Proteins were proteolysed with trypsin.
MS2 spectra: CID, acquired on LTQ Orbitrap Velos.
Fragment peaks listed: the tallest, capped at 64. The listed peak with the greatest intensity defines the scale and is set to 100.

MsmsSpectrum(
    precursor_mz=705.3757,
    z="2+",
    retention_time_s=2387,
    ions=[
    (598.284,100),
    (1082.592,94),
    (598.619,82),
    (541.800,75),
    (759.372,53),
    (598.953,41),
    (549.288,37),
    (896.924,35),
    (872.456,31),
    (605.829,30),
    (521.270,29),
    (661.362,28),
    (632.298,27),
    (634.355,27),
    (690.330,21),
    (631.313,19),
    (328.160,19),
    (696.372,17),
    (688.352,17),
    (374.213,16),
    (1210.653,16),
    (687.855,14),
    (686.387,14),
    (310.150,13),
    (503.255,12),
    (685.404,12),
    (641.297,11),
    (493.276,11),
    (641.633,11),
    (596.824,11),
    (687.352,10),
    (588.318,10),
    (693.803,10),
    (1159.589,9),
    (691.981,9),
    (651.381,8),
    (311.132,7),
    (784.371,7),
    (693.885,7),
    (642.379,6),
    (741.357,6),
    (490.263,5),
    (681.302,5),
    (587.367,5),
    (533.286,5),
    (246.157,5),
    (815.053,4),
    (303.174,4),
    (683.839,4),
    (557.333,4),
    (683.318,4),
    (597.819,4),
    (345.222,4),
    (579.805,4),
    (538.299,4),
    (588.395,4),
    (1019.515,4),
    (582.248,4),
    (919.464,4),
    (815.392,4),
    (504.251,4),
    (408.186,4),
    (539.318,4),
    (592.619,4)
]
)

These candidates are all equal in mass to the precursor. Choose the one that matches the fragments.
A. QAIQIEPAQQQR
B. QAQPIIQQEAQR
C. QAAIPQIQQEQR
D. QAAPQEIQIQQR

Result: B, QAQPIIQQEAQR.

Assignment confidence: 99%
Peak assignments: 303.174 [y2], 310.150 [b3-18], 311.132 [b3-17], 328.160 [b3], 374.213 [y3], 408.186 [b4-17], 493.276 [y8(2+)], 503.255 [y4], 521.270 [b5-17], 533.286 [y9-17(2+)], 538.299 [b5], 541.800 [y9(2+)], 596.824 [y10-18(2+)], 605.829 [y10(2+)], 631.313 [y5], 634.355 [b6-17], 651.381 [b6], 696.372 [p-18(2+)], 741.357 [y6-18], 759.372 [y6], 872.456 [y7], 1019.515 [b9-17], 1082.592 [y9], 1210.653 [y10]